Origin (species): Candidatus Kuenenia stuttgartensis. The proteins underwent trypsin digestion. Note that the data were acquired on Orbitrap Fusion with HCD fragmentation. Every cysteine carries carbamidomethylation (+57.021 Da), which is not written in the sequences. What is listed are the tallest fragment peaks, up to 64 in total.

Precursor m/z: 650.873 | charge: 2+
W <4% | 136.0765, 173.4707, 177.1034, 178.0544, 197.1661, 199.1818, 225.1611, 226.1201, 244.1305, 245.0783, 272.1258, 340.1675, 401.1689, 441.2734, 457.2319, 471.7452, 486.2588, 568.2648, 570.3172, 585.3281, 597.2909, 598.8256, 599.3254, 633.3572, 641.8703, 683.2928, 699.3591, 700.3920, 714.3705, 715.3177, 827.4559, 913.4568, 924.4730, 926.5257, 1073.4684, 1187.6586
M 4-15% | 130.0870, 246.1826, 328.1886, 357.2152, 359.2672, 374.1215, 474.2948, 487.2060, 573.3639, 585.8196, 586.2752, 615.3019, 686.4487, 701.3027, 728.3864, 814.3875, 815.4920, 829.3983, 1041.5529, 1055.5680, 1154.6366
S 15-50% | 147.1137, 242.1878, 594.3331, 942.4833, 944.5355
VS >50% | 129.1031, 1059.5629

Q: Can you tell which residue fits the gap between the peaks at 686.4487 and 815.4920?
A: Between the peaks lies a gap of 129.0433, matching glutamate (E), for which the residue mass is 129.0426.

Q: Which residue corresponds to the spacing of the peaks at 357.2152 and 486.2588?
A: The step is 129.0436; glutamate (E) has residue mass 129.0426 and matches it.

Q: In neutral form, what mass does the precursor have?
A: 1299.731 Da, calculated as (m/z − 1.00728) × 2.

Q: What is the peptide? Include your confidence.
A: LKDEEIVDLVK
Match probability: 0.99
Other possibilities: nothing close

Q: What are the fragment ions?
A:
* 129.10 = y1-H2O
* 130.09 = y1-NH3
* 147.11 = y1
* 225.16 = b2-NH3
* 242.19 = b2
* 244.13 = internal KD
* 245.08 = internal DE
* 246.18 = y2
* 328.19 = internal IVD
* 357.22 = b3
* 359.27 = y3
* 374.12 = internal DEE
* 441.27 = internal IVDL
* 457.23 = internal EIVD
* 471.75 = b8++
* 474.29 = y4
* 486.26 = b4
* 487.21 = internal DEEI
* 573.36 = y5
* 585.33 = y10-H2O++
* 585.82 = y10-NH3++
* 594.33 = y10++
* 597.29 = b5-H2O
* 615.30 = b5
* 641.87 = prec-H2O++
* 686.45 = y6
* 700.39 = a6
* 728.39 = b6
* 815.49 = y7
* 827.46 = b7
* 924.47 = b8-H2O
* 926.53 = y8-H2O
* 942.48 = b8
* 944.54 = y8
* 1041.55 = y9-H2O
* 1055.57 = b9
* 1059.56 = y9
* 1154.64 = b10
* 1187.66 = y10

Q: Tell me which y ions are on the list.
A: y1, y2, y3, y4, y5, y6, y7, y8, y9 and y10.

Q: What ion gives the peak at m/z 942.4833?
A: m/z 942.4833: b8, the first 8 residues (LKDEEIVD), charge 1+.

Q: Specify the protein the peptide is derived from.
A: Putative cytochrome c6 (Soluble cytochrome f, cytochrome c553) (petJ, Q1Q7J0, Kuenenia stuttgartiensis), residues 97 to 107.

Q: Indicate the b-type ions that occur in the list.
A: b2, b3, b4, b5, b6, b7, b8, b9 and b10.